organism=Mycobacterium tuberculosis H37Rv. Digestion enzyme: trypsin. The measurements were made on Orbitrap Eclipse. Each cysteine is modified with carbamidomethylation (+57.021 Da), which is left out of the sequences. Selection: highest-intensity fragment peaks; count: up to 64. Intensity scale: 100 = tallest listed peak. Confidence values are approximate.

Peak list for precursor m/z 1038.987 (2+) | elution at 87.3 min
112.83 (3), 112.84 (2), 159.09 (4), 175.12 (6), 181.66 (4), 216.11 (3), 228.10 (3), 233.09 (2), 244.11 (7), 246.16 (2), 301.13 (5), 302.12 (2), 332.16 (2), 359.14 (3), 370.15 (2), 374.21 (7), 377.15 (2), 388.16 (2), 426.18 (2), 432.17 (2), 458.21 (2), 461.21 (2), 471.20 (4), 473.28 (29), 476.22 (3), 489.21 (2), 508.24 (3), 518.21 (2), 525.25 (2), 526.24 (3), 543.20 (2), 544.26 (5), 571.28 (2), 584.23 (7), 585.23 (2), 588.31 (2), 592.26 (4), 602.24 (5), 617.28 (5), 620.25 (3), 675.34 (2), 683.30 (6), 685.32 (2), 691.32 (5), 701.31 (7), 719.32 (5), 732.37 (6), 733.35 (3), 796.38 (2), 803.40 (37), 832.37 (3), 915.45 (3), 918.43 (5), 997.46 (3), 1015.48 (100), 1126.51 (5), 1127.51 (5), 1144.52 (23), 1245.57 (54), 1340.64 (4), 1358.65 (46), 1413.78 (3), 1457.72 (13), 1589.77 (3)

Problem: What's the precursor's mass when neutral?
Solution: 2075.959 Da, where the mass equals 2 times (m/z − 1.00728).

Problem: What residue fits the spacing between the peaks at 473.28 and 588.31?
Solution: The gap is 115.03, which matches aspartate (D), residue mass 115.03.

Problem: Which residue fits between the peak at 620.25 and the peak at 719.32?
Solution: Spacing 99.07 -> valine (V), residue mass 99.07.

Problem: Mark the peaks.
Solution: 159.09 imm W; 175.12 y1; 216.11 a2; 233.09 internal TM; 244.11 b2; 246.16 y2; 301.13 b3; 332.16 internal TMV; 370.15 b4-H2O; 374.21 y4; 377.15 internal GSTM; 388.16 b4; 461.21 a5; 471.20 b5-H2O; 473.28 y5; 489.21 b5; 508.24 y11(2+); 543.20 internal PDAGSD; 571.28 y6-NH3; 588.31 y6; 592.26 a6; 602.24 b6-H2O; 620.25 b6; 675.34 y7; 691.32 a7; 701.31 b7-H2O; 719.32 b7; 732.37 y8; 803.40 y9; 915.45 b9-H2O; 918.43 y10; 997.46 y11-H2O; 1015.48 y11; 1126.51 y12-H2O; 1127.51 y12-NH3; 1144.52 y12; 1245.57 y13; 1340.64 y14-H2O; 1358.65 y14; 1457.72 y15

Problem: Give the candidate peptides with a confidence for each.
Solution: {"GWGSTMVLTEPDAGSDVGAAR": 0.99}

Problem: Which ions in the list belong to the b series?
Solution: b2, b3, b4, b5, b6 and b7.

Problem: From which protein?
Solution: Broad-specificity linear acyl-CoA dehydrogenase FadE5 (fadE5, O53666), residues 157 to 177.

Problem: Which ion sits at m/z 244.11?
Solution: The ion at m/z 244.11 is b2, corresponding to the first 2 residues (GW), charge 1+.